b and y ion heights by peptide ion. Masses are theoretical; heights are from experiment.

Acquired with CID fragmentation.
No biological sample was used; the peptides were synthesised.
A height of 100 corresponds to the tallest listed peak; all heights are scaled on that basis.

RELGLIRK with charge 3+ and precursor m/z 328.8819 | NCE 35
416.298=100 [y3]
456.257=97 [b4]
286.151=47 [b2]
350.247=45 [y6++]
419.767=41 [b7++]
303.214=29 [y2]
293.705=26 [y5++]
399.235=25 [b3]
569.341=24 [b5]
208.653=20 [y3++]
265.195=20 [y4++]
529.382=15 [y4]
586.404=12 [y5]
147.113=11 [y1]
285.174=6 [b5++]
143.579=4 [b2++]
200.121=2 [b3++]
228.632=2 [b4++]
699.488=1 [y6]

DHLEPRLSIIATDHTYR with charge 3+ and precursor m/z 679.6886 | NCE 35
892.986=100 [y15++]
771.923=92 [y13++]
836.444=36 [y14++]
576.289=33 [y4]
863.401=25 [y7]
623.351=22 [b11++]
253.093=21 [b2]
792.363=21 [y6]
587.833=19 [b10++]
531.291=12 [b9++]
366.177=11 [b3]
495.220=11 [b4]
731.388=11 [b13++]
691.316=8 [y5]
1061.574=8 [b9]
432.204=7 [y7++]
976.485=7 [y8]
439.230=5 [y3]
474.749=5 [b8++]
673.875=5 [b12++]
288.648=4 [y4++]
396.685=4 [y6++]
488.746=3 [y8++]
588.804=3 [y10++]
645.346=3 [y11++]
723.397=3 [y12++]
799.918=3 [b14++]
931.973=3 [b16++]
948.490=3 [b8]
1174.658=3 [b10]
338.182=1 [y2]
374.690=1 [b6++]
1245.695=1 [b11]
1461.770=1 [b13]

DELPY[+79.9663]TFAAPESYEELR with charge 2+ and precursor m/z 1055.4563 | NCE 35
876.879=100 [y14++]
1022.479=75 [y8]
1088.434=30 [b9]
1093.516=26 [y9]
933.422=15 [y15++]
1017.396=15 [b8]
1164.553=11 [y10]
1311.622=7 [y11]
1412.669=6 [y12]
796.384=5 [y6]
946.359=5 [b7]
997.943=3 [y16++]
1752.752=3 [y14]
582.780=2 [y10++]
698.243=2 [b5]
709.352=2 [y5]
417.246=1 [y3]
799.291=1 [b6]
828.353=1 [y13++]
925.426=1 [y7]
1314.529=1 [b11]
1935.794=1 [b16]

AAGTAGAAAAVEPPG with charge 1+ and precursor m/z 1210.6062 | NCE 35
941.469=100 [b12]
812.426=24 [b11]
713.358=9 [b10]
642.321=6 [b9]
1038.521=6 [b13]
571.283=3 [b8]
500.246=1 [b7]
640.330=1 [y7]

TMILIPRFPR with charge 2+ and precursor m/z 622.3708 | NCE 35
672.394=100 [y5]
346.180=59 [b3]
459.264=52 [b4]
506.327=48 [y8++]
572.348=48 [b5]
233.095=41 [b2]
825.502=26 [b7]
336.701=22 [y5++]
785.478=22 [y6]
898.562=22 [y7]
1069.623=19 [b9]
393.243=15 [y6++]
272.172=11 [y2]
419.240=11 [y3]
449.785=11 [y7++]
535.315=11 [b9++]
972.570=11 [b8]
1011.646=11 [y8]
413.254=7 [b7++]
486.789=7 [b8++]
575.341=7 [y4]
669.400=7 [b6]

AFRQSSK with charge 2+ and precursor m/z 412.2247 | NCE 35
677.337=100 [b6]
590.305=46 [b5]
376.706=44 [y6++]
375.214=28 [b3]
147.113=26 [y1]
605.337=23 [y5]
321.177=21 [y3]
503.272=21 [b4]
234.145=18 [y2]
303.172=13 [y5++]
449.235=13 [y4]
219.113=8 [b2]
339.172=5 [b6++]

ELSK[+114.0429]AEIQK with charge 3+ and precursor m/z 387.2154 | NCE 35
517.298=100 [y4]
588.335=59 [y5]
294.671=57 [y5++]
459.256=48 [y7++]
147.113=40 [y1]
415.740=35 [y6++]
275.171=27 [y2]
259.153=14 [y4++]
388.255=11 [y3]
515.798=11 [y8++]
243.134=10 [b2]
443.237=10 [b7++]
194.631=9 [y3++]
286.656=9 [b4++]
330.166=7 [b3]
507.267=6 [b8++]
572.304=3 [b4]
322.174=2 [b5++]

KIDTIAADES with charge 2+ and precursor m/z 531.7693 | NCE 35
713.419=100 [b7]
479.248=93 [b9++]
571.345=74 [b5]
492.194=54 [y5]
957.489=52 [b9]
642.382=44 [b6]
828.446=37 [b8]
350.119=34 [y3]
421.157=22 [y4]
414.727=12 [b8++]
357.213=11 [b3]
458.261=10 [b4]
706.325=7 [y7]
235.092=6 [y2]
605.278=6 [y6]
821.352=5 [y8]
242.186=3 [b2]